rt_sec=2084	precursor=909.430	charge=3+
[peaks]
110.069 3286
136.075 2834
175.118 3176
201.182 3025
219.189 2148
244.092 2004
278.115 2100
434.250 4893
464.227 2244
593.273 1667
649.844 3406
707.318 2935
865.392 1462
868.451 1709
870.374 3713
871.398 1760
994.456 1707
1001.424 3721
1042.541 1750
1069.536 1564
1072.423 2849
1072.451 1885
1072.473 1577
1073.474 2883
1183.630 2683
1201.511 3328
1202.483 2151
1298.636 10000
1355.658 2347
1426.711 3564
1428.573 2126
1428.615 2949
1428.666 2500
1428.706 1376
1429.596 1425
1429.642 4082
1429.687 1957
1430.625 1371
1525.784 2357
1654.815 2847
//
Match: (itraq8)-EYRDTTLN(deam)GAVEAMYNEMASR (high, 98%)
PTMs: an iTRAQ 8-plex tag on the N-terminus and deamidation on N8
Monoisotopic mass: 2725.2630 Da
Intensity explained: 59%
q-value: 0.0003
Neutral mass: 2725.268 Da
Order taken from the database: Y2-D4, T5-L7, M18-S20
Matched peaks: y1 (175.118) | y4 (464.227) | y5 (593.273) | y6 (707.318) | y7 (870.374) | y8 (1001.424) | y9 (1072.451) | y10 (1201.511) | y13 (1428.615) | b1 (434.250) | b4 (868.451) | b7 (1183.630) | b8 (1298.636) | b9 (1355.658) | b10 (1426.711) | b11 (1525.784) | b12 (1654.815) | int. NE (244.092) | int. YN (278.115) | immonium Y (136.075)

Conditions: This one is from Arachis hypogaea. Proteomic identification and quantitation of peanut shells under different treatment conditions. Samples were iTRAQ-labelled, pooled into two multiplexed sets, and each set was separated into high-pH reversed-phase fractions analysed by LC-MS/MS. The enzyme used for digestion was trypsin. Source instrument: TripleTOF 5600.